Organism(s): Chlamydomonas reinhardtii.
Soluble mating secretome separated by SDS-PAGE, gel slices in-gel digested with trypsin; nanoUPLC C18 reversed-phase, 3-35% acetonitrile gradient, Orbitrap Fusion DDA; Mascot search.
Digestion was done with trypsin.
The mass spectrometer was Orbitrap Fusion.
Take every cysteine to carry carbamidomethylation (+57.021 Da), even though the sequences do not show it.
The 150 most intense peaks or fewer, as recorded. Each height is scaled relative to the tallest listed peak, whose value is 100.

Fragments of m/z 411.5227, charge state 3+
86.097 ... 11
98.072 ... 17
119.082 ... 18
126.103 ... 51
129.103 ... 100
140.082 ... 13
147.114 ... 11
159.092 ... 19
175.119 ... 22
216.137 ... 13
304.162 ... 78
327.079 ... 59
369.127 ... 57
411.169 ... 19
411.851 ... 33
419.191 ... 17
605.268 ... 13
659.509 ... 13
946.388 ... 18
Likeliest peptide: ASKPEDWDER
Confidence: 0.99
Elemental formula: C52H77N15O20 | Monoisotopic mass: 1231.5469 Da | Matched intensity: 29% | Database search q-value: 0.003 | From protein: Calreticulin (Q9STD3) | Protein positions: 216-225 | Species: Chlamydomonas reinhardtii
Marked peaks:
m/z 304.162: y2
m/z 175.119: y1
m/z 159.092: W immonium
m/z 946.388: y7
m/z 419.191: y3
m/z 605.268: y4